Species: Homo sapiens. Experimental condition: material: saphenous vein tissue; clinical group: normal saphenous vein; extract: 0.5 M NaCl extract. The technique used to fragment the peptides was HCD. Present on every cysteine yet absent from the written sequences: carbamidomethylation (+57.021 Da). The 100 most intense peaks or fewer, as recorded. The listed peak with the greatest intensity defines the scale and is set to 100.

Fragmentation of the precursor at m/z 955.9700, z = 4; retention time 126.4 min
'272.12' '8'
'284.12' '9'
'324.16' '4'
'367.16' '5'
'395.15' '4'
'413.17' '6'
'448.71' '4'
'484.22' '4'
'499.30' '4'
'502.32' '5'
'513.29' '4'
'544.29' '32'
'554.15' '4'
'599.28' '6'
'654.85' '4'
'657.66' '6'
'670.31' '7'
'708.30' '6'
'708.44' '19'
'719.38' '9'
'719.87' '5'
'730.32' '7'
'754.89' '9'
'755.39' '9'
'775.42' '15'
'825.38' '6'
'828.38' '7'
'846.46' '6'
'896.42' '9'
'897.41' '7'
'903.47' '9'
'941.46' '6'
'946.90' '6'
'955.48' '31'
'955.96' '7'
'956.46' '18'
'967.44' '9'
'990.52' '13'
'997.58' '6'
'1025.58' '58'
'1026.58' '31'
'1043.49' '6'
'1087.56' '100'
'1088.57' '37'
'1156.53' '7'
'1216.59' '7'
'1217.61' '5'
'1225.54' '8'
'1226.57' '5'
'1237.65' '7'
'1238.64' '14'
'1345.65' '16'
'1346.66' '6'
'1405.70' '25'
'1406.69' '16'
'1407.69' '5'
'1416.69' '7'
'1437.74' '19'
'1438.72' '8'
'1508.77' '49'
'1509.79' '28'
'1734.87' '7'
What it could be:
* IVERPLPGYPDAEAPEPSSAGAQAAEEPSGAGSEELIK as its M+1 isotope 0.90
PTMs: none
Molecular formula: C165H259N43O61
Calculated monoisotopic mass: 3818.8487 Da
Intensity explained: 67%
Cleavages seen: 16 of 37
From protein: Caveolae-associated protein 1 (CAVIN1, Q6NZI2)
Location: 8-45
Precursor neutral mass: 3819.851 Da (M+1 peak)
Labelled peaks: 502.32 (y4); 775.42 (y7); 846.46 (y8); 903.47 (y9); 990.52 (y10); 1087.56 (y11); 544.29 (y11²⁺); 1216.59 (y12); 1345.65 (y13); 1416.69 (y14); 1043.49 (y22²⁺); 1156.53 (y24²⁺); 708.44 (b6); 1025.58 (b9); 513.29 (b9²⁺); 1237.65 (b11); 654.85 (b12²⁺); 1437.74 (b13); 719.38 (b13²⁺); 1508.77 (b14); 754.89 (b14²⁺); 1734.87 (b16); 997.58 (a9); 272.12 (internal AEA); 284.12 (internal PDA); 324.16 (internal PEP); 413.17 (internal PDAE); 719.87 (b13²⁺ 13C); 755.39 (b14²⁺ 13C); 1026.58 (b9 13C); 1088.57 (y11 13C); 1238.64 (b11 13C); 1346.66 (y13 13C)